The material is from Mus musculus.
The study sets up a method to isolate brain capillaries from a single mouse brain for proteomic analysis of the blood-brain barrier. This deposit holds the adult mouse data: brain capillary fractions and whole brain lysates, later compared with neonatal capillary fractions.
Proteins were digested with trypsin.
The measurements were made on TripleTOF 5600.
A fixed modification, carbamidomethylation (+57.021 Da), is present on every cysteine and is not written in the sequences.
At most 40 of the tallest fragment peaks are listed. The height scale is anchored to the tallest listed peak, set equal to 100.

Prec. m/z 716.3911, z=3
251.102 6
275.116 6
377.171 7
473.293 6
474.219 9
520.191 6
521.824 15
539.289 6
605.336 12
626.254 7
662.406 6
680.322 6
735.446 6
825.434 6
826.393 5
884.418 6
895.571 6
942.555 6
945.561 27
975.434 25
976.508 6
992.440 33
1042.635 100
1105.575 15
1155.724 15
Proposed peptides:
1) DYVLNCNILPPLLQLFSK (weak, 60%)
Annotation:
251.102 6 a2
275.116 6 ?
377.171 7 ?
473.293 6 y8^2+
474.219 9 ?
520.191 6 ?
521.824 15 y9^2+
539.289 6 ?
605.336 12 y5-NH3
626.254 7 ?
662.406 6 ?
680.322 6 ?
735.446 6 y6
825.434 6 ?
826.393 5 ?
884.418 6 ?
895.571 6 ?
942.555 6 ?
945.561 27 y8
975.434 25 b8-NH3
976.508 6 ?
992.440 33 b8
1042.635 100 y9
1105.575 15 ?
1155.724 15 y10